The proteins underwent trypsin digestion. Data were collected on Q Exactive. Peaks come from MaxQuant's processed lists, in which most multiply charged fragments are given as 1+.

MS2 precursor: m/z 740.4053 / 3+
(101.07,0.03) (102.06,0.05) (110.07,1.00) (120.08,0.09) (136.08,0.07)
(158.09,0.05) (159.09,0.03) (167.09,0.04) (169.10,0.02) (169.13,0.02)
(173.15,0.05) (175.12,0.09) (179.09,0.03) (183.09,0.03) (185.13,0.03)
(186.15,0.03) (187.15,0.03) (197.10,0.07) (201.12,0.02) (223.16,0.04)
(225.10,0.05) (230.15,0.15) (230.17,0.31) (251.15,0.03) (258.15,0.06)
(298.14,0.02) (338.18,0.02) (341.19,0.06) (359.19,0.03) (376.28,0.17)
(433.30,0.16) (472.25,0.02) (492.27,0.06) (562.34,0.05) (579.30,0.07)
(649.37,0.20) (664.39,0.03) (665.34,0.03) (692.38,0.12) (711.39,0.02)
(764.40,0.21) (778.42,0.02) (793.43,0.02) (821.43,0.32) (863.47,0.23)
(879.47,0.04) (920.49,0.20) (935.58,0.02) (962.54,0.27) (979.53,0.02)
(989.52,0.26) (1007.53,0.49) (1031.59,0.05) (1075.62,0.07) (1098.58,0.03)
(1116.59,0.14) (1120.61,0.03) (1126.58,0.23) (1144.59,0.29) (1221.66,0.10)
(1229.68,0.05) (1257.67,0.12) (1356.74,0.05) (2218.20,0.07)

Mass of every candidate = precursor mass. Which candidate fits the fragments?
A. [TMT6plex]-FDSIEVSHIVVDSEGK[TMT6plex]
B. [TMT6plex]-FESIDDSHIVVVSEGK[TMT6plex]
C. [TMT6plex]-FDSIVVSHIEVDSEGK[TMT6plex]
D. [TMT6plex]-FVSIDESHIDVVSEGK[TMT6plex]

Answer: A

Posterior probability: 99%
Fragment annotation:
- 102.06: immonium E
- 110.07: immonium H
- 120.08: immonium F
- 197.10: int(SH-CO)
- 201.12: int(SI)
- 223.16: int(HI-CO)
- 225.10: int(SH)
- 230.17: tag ion
- 251.15: int(HI)
- 338.18: int(SHI)
- 376.28: y1
- 433.30: y2
- 492.27: b2
- 562.34: y3
- 579.30: b3
- 649.37: y4
- 664.39: a4
- 692.38: b4
- 764.40: y5
- 793.43: a5
- 821.43: b5
- 863.47: y6
- 920.49: b6
- 962.54: y7
- 979.53: a7
- 989.52: b7-H2O
- 1007.53: b7
- 1075.62: y8
- 1116.59: a8
- 1126.58: b8-H2O
- 1144.59: b8
- 1229.68: a9
- 1257.67: b9
- 1356.74: b10